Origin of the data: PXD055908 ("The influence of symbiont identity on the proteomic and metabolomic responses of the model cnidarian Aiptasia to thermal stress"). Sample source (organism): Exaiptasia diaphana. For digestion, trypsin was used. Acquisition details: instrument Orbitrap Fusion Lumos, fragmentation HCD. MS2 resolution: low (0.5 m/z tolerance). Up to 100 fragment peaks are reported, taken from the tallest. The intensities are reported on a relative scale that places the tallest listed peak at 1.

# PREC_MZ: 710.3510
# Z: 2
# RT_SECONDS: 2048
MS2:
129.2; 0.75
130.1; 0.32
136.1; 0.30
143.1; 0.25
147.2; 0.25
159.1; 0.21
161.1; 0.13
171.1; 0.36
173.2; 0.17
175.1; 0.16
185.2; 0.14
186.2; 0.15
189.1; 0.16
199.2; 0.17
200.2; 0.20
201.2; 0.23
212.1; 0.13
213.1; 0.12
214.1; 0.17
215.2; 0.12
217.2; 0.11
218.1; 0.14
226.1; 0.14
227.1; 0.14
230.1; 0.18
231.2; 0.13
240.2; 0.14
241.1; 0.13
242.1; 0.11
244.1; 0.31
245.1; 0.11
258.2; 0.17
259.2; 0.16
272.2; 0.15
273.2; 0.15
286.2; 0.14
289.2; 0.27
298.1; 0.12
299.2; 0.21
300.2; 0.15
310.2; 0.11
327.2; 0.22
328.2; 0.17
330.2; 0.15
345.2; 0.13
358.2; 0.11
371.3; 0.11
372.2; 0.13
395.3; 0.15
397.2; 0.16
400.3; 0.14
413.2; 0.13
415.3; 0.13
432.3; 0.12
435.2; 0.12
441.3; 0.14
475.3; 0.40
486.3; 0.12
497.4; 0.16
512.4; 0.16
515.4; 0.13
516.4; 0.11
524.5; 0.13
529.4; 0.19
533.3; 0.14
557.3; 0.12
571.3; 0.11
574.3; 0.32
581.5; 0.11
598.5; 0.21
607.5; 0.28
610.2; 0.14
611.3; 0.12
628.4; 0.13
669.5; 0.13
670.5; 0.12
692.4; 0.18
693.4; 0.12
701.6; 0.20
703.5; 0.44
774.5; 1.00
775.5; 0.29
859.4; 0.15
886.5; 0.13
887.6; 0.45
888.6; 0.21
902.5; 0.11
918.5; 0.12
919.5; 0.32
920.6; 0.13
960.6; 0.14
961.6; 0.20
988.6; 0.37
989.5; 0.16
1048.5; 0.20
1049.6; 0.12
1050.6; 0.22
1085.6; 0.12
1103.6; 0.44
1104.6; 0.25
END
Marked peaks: 129.2 y1-H2O, 147.2 y1, 161.1 a2, 171.1 b2-H2O, 189.1 b2, 200.2 y2-H2O, 201.2 y2-NH3, 218.1 y2, 272.2 y3-NH3, 289.2 a3 or y3, 299.2 b3-H2O, 415.3 b4-NH3, 432.3 b4, 475.3 y4, 515.4 b5-H2O, 533.3 b5, 557.3 y5-NH3, 574.3 y5, 701.6 parent-H2O++, 703.5 y6, 774.5 y7, 775.5 y7 isotope, 887.6 y8, 888.6 y8 isotope, 988.6 y9, 989.5 y9 isotope, 1085.6 y10-H2O, 1103.6 y10, 1104.6 y10 isotope
Top candidate: STQDTLAEVE[Carbamidomethyl]AAK
Conf.: likely, 75%